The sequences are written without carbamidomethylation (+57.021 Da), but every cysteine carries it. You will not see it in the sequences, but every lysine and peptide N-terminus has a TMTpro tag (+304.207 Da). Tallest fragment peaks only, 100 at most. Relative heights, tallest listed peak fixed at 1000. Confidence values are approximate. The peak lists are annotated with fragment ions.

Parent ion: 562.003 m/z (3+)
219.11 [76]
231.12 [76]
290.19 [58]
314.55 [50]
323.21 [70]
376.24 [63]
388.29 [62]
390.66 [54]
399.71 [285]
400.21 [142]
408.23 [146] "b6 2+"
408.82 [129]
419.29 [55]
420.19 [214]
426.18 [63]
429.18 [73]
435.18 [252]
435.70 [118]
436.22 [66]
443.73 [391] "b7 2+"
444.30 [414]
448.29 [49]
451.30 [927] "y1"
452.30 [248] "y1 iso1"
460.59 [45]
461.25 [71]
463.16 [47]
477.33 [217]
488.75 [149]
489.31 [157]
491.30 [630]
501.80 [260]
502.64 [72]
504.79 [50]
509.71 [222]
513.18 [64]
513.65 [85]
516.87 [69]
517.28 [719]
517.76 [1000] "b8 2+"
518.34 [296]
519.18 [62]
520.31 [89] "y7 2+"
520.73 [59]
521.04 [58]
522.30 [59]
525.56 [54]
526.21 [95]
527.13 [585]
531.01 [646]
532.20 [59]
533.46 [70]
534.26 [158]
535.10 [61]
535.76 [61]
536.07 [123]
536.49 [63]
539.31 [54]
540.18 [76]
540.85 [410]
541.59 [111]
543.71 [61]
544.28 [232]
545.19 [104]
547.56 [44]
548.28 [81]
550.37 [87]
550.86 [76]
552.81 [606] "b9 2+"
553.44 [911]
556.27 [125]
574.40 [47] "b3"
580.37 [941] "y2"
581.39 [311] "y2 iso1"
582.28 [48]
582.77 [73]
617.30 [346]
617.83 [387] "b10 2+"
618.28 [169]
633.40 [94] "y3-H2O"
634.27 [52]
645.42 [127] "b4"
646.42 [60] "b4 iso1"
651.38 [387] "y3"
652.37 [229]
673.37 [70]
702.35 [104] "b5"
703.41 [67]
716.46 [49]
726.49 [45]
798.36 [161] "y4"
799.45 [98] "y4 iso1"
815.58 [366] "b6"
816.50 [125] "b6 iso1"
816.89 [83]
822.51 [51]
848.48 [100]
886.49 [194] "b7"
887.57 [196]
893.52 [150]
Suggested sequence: IGVAGIAM[+15.9949]AEK
Confidence in the match: 0.99
Mods: oxidation on M8
Molecular formula: C62[13C]14H132N14[15N]4O21S
Monoisotopic mass: 1682.9886 Da
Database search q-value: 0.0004
Neutral mass: 1682.987 Da
Residues whose order the peaks leave open: I1-V3

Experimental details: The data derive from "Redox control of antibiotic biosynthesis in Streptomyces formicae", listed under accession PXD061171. This one is from Streptomyces formicae. Sample details: material: whole-cell biomass; medium: SFM agar; time: 5 days growth. Peptides were generated by digestion with trypsin. The instrument was Orbitrap Eclipse, and the fragmentation method was CID. Low-resolution MS/MS; allow 0.5 m/z on fragment masses.